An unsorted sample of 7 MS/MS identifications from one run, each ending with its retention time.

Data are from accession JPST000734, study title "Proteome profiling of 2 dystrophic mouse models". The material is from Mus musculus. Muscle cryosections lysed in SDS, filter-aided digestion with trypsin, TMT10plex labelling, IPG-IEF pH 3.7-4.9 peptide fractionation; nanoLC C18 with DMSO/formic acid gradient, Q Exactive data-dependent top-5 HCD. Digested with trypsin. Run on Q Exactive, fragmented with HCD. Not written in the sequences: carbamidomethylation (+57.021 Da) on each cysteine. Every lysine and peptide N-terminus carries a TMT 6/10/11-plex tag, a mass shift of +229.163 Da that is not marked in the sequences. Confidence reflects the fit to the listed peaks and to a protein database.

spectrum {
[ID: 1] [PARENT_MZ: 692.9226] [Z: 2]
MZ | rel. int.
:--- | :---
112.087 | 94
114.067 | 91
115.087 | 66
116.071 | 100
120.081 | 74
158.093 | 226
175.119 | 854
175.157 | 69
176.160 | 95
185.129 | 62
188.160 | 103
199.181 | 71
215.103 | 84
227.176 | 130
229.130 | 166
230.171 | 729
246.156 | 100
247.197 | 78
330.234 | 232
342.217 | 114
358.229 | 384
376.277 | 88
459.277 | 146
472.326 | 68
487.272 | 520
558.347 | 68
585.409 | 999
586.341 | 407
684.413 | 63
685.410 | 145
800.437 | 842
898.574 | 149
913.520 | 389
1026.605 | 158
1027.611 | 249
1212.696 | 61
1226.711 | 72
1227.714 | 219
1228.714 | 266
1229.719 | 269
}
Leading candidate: QEVVDLLLAR
Conf.: very strong, 99%
Peak labels:
| m/z | ion |
|---|---|
| 175.119 | y1+ |
| 246.156 | y2+ |
| 472.326 | y4+ |
| 585.409 | y5+ |
| 898.574 | y8+ |
| 1027.611 | y9+ |
| 358.229 | b1+ |
| 487.272 | b2+ |
| 586.341 | b3+ |
| 685.410 | b4+ |
| 800.437 | b5+ |
| 913.520 | b6+ |
| 1026.605 | b7+ |
| 158.093 | y1-NH3+ |
| 229.130 | y2-NH3+ |
| 342.217 | y3-NH3+ |
| 330.234 | a1+ |
| 459.277 | a2+ |
| 558.347 | a3+ |
| 684.413 | precursor-NH3++ |
| 185.129 | int LA |
| 199.181 | int LL-CO |
| 215.103 | int VD |
| 227.176 | int LL |
| 112.087 | imm. R-NH3 |
| 230.171 | cleaved tag |
RT: 56.6 min

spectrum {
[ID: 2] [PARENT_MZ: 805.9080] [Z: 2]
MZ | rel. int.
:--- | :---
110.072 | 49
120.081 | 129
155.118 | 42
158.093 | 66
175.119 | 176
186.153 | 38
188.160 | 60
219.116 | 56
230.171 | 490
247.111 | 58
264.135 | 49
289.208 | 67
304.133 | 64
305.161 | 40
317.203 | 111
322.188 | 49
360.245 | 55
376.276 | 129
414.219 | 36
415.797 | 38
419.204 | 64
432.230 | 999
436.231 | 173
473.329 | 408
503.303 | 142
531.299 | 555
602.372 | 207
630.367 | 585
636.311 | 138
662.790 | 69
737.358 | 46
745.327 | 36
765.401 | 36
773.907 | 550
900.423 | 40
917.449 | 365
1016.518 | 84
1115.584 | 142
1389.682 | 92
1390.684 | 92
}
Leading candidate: SDVVPM[Oxidation]TAENFR
Conf.: very strong, 99%
Peak labels:
| m/z | ion |
|---|---|
| 175.119 | y1+ |
| 322.188 | y2+ |
| 436.231 | y3+ |
| 636.311 | y5+ |
| 737.358 | y6+ |
| 317.203 | b1+ |
| 432.230 | b2+ |
| 531.299 | b3+ |
| 630.367 | b4+ |
| 158.093 | y1-NH3+ |
| 305.161 | y2-NH3+ |
| 419.204 | y3-NH3+ |
| 917.449 | y8-CH4SO+ |
| 1016.518 | y9-CH4SO+ |
| 1115.584 | y10-CH4SO+ |
| 414.219 | b2-H2O+ |
| 289.208 | a1+ |
| 503.303 | a3+ |
| 602.372 | a4+ |
| 773.907 | precursor-CH4SO++ |
| 120.081 | imm. F |
| 230.171 | cleaved tag |
RT: 38.7 min

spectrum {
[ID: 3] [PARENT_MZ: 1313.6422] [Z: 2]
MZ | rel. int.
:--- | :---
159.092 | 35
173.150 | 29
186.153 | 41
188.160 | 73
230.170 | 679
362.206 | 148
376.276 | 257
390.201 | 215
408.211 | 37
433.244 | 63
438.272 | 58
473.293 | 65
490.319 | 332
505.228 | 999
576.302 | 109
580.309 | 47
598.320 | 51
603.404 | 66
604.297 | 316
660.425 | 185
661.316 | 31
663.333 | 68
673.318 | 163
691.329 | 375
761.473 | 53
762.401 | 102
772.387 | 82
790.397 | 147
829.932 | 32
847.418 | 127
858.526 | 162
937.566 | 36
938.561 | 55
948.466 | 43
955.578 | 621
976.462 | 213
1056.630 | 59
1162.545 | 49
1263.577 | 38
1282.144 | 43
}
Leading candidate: CDVSVGEWTM[Oxidation]CTPPTGINK
Conf.: very strong, 99%
Peak labels:
| m/z | ion |
|---|---|
| 376.276 | y1+ |
| 490.319 | y2+ |
| 603.404 | y3+ |
| 660.425 | y4+ |
| 761.473 | y5+ |
| 858.526 | y6+ |
| 955.578 | y7+ |
| 1056.630 | y8+ |
| 390.201 | b1+ |
| 505.228 | b2+ |
| 604.297 | b3+ |
| 691.329 | b4+ |
| 790.397 | b5+ |
| 847.418 | b6+ |
| 976.462 | b7+ |
| 1162.545 | b8+ |
| 473.293 | y2-NH3+ |
| 937.566 | y7-H2O+ |
| 938.561 | y7-NH3+ |
| 673.318 | b4-H2O+ |
| 772.387 | b5-H2O+ |
| 362.206 | a1+ |
| 576.302 | a3+ |
| 663.333 | a4+ |
| 762.401 | a5+ |
| 948.466 | a7+ |
| 580.309 | int PPTGIN |
| 159.092 | imm. W |
| 230.170 | cleaved tag |
RT: 50.0 min

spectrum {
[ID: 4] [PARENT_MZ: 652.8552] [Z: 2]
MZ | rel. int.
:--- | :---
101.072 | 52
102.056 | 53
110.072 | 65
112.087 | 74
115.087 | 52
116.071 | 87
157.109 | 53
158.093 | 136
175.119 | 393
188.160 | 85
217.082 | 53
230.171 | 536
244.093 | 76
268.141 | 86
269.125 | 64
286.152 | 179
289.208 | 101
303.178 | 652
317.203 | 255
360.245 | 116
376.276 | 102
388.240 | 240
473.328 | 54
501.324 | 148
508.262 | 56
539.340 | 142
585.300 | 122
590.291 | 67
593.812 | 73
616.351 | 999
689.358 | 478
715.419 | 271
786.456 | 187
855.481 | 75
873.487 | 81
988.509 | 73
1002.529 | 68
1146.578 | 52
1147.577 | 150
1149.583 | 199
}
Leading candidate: SALDVASEQR
Conf.: very strong, 99%
Peak labels:
| m/z | ion |
|---|---|
| 175.119 | y1+ |
| 303.178 | y2+ |
| 590.291 | y5+ |
| 689.358 | y6+ |
| 988.509 | y9+ |
| 317.203 | b1+ |
| 388.240 | b2+ |
| 501.324 | b3+ |
| 616.351 | b4+ |
| 715.419 | b5+ |
| 786.456 | b6+ |
| 873.487 | b7+ |
| 1002.529 | b8+ |
| 157.109 | y1-H2O+ |
| 158.093 | y1-NH3+ |
| 286.152 | y2-NH3+ |
| 855.481 | b7-H2O+ |
| 289.208 | a1+ |
| 360.245 | a2+ |
| 473.328 | a3+ |
| 217.082 | int SE |
| 101.072 | imm. Q |
| 102.056 | imm. E |
| 112.087 | imm. R-NH3 |
| 230.171 | cleaved tag |
RT: 30.1 min

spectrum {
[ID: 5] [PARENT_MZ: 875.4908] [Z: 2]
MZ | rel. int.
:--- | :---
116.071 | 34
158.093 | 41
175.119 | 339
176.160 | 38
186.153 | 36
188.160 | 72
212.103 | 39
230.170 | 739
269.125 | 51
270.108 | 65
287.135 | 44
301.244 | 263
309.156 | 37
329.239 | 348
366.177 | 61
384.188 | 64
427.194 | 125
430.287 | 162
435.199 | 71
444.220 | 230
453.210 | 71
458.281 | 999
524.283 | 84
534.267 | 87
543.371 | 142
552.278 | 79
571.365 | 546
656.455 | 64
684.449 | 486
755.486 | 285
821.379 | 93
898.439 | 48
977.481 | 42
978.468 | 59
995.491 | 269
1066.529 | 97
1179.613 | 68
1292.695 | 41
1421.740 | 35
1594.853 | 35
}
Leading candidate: VEILAPPNGSVPGDR
Conf.: very strong, 99%
Peak labels:
| m/z | ion |
|---|---|
| 175.119 | y1+ |
| 444.220 | y4+ |
| 898.439 | y9+ |
| 995.491 | y10+ |
| 1066.529 | y11+ |
| 1179.613 | y12+ |
| 1292.695 | y13+ |
| 1421.740 | y14+ |
| 329.239 | b1+ |
| 458.281 | b2+ |
| 571.365 | b3+ |
| 684.449 | b4+ |
| 755.486 | b5+ |
| 158.093 | y1-NH3+ |
| 427.194 | y4-NH3+ |
| 977.481 | y10-H2O+ |
| 978.468 | y10-NH3+ |
| 301.244 | a1+ |
| 430.287 | a2+ |
| 543.371 | a3+ |
| 656.455 | a4+ |
| 212.103 | int PN |
| 269.125 | int PNG |
| 270.108 | int PGD |
| 309.156 | int PPN |
| 366.177 | int PPNG |
| 453.210 | int PPNGS |
| 552.278 | int PPNGSV |
| 230.170 | cleaved tag |
RT: 48.7 min

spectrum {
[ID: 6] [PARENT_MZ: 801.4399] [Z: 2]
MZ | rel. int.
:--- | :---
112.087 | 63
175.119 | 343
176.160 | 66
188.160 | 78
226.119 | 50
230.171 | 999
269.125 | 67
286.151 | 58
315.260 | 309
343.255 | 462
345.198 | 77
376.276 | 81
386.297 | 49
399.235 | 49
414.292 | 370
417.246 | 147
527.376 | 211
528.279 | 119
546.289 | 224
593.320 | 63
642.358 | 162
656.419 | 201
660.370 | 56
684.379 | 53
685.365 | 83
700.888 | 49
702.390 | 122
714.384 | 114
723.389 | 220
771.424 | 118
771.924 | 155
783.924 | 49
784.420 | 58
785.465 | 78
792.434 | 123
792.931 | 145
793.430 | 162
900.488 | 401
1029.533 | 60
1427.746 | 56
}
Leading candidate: IALEEDERLER
Conf.: very strong, 99%
Peak labels:
| m/z | ion |
|---|---|
| 175.119 | y1+ |
| 417.246 | y3+ |
| 702.390 | y5+ |
| 343.255 | b1+ |
| 414.292 | b2+ |
| 527.376 | b3+ |
| 656.419 | b4+ |
| 785.465 | b5+ |
| 900.488 | b6+ |
| 1029.533 | b7+ |
| 593.320 | b8++ |
| 714.384 | b10++ |
| 286.151 | y2-H2O+ |
| 399.235 | y3-H2O+ |
| 684.379 | y5-H2O+ |
| 685.365 | y5-NH3+ |
| 315.260 | a1+ |
| 386.297 | a2+ |
| 792.434 | precursor-H2O++ |
| 792.931 | precursor-NH3++ |
| 528.279 | int ERLE |
| 112.087 | imm. R-NH3 |
| 230.171 | cleaved tag |
| 793.430 | precursor-NH3++ isotope |
RT: 35.9 min

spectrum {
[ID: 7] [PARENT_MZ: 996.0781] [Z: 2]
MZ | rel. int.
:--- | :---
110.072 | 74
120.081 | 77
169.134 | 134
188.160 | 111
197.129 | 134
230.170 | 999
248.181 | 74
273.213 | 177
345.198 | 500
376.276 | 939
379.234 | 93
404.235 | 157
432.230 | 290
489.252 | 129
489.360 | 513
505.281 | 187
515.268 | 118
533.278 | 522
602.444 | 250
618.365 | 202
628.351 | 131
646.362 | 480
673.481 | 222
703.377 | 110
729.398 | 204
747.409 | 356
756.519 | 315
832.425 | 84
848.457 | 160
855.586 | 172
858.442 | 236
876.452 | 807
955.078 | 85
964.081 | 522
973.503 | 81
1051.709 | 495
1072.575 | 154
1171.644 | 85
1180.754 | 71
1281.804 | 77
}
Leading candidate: DSTLTEPVVM[Oxidation]ALLK
Conf.: very strong, 99%
Peak labels:
| m/z | ion |
|---|---|
| 376.276 | y1+ |
| 489.360 | y2+ |
| 602.444 | y3+ |
| 673.481 | y4+ |
| 345.198 | b1+ |
| 432.230 | b2+ |
| 533.278 | b3+ |
| 646.362 | b4+ |
| 747.409 | b5+ |
| 876.452 | b6+ |
| 973.503 | b7+ |
| 1072.575 | b8+ |
| 1171.644 | b9+ |
| 756.519 | y5-CH4SO+ |
| 855.586 | y6-CH4SO+ |
| 1051.709 | y8-CH4SO+ |
| 1180.754 | y9-CH4SO+ |
| 1281.804 | y10-CH4SO+ |
| 515.268 | b3-H2O+ |
| 628.351 | b4-H2O+ |
| 729.398 | b5-H2O+ |
| 858.442 | b6-H2O+ |
| 404.235 | a2+ |
| 505.281 | a3+ |
| 618.365 | a4+ |
| 848.457 | a6+ |
| 964.081 | precursor-CH4SO++ |
| 169.134 | int PV-CO |
| 197.129 | int PV |
| 230.170 | cleaved tag |
RT: 57.7 min